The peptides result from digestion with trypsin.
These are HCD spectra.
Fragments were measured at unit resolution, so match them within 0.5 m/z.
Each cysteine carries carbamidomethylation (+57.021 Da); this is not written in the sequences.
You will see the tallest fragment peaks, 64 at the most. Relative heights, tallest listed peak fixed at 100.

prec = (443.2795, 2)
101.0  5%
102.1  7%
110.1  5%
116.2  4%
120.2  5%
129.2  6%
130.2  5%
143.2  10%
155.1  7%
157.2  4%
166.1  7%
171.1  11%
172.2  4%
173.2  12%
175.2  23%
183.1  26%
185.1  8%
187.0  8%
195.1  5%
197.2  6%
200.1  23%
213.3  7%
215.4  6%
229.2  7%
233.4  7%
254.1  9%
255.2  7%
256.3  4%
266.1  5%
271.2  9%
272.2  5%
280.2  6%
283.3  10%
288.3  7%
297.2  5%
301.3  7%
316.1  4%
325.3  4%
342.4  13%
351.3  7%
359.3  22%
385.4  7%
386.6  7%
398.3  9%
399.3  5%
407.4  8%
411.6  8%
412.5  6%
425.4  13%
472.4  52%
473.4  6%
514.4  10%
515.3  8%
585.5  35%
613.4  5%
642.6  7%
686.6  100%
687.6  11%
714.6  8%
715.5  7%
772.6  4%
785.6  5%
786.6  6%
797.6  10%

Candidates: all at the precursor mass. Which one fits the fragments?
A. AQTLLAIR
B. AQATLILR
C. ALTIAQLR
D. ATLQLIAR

A, sequence AQTLLAIR. Matches (b and y ions) = 9 for A, 7 for B, 6 for C and 5 for D.

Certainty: 99%
Peak annotations:
y1: 175.2
y2: 288.3
y3: 359.3
y4: 472.4
y5: 585.5
y6: 686.6
b2: 200.1
b3: 301.3
y1-18: 157.2
y2-17: 271.2
y7-17: 797.6
b2-17: 183.1
b3-18: 283.3
y4 M+1: 473.4
y6 M+1: 687.6